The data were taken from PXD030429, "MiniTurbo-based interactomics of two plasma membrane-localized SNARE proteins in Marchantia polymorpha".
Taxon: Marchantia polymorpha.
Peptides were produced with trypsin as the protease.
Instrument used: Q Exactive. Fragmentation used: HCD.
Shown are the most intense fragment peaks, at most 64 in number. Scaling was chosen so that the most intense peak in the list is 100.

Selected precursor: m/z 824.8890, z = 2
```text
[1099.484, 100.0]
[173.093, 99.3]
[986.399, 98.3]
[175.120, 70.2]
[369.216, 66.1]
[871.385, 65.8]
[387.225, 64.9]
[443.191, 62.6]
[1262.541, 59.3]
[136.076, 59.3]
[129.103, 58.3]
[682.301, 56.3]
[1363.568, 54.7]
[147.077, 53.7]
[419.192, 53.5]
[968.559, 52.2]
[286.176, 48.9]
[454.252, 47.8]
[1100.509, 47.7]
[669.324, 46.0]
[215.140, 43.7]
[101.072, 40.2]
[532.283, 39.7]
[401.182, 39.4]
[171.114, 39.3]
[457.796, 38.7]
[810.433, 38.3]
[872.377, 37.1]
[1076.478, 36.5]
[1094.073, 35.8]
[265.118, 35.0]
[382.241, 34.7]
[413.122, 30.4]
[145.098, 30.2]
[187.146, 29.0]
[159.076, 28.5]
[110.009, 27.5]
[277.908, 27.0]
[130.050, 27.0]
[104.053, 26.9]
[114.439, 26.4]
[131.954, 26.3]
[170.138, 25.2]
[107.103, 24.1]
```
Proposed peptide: TAITYIDSDGNWHR
Certainty: 99%
PTMs: none; Chemical formula: C72H105N21O24; Calculated mass: 1647.7641 Da; Matched intensity: 49%; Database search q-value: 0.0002; Neutral mass: 1647.763 Da; Stretches of unproven order: T1-A2, S8-D9, G10-H13
Marked peaks:
```text
[1099.484, 100.0] "y9"
[173.093, 99.3] "b2"
[986.399, 98.3] "y8"
[175.120, 70.2] "y1"
[369.216, 66.1] "b4-18"
[871.385, 65.8] "y7"
[387.225, 64.9] "b4"
[443.191, 62.6] "?"
[1262.541, 59.3] "y10"
[136.076, 59.3] "immonium Y"
[129.103, 58.3] "?"
[682.301, 56.3] "y11^2+"
[1363.568, 54.7] "?"
[147.077, 53.7] "?"
[419.192, 53.5] "?"
[968.559, 52.2] "?"
[286.176, 48.9] "b3"
[454.252, 47.8] "?"
[1100.509, 47.7] "?"
[669.324, 46.0] "y5"
[215.140, 43.7] "internal-IT"
[101.072, 40.2] "?"
[532.283, 39.7] "b5-18"
[401.182, 39.4] "?"
[171.114, 39.3] "?"
[457.796, 38.7] "?"
[810.433, 38.3] "?"
[872.377, 37.1] "?"
[1076.478, 36.5] "?"
[1094.073, 35.8] "?"
[265.118, 35.0] "internal-TY"
[382.241, 34.7] "?"
[413.122, 30.4] "?"
[145.098, 30.2] "a2"
[187.146, 29.0] "internal-IT-28"
[159.076, 28.5] "?"
[110.009, 27.5] "?"
[277.908, 27.0] "?"
[130.050, 27.0] "?"
[104.053, 26.9] "?"
[114.439, 26.4] "?"
[131.954, 26.3] "?"
[170.138, 25.2] "?"
[107.103, 24.1] "?"
```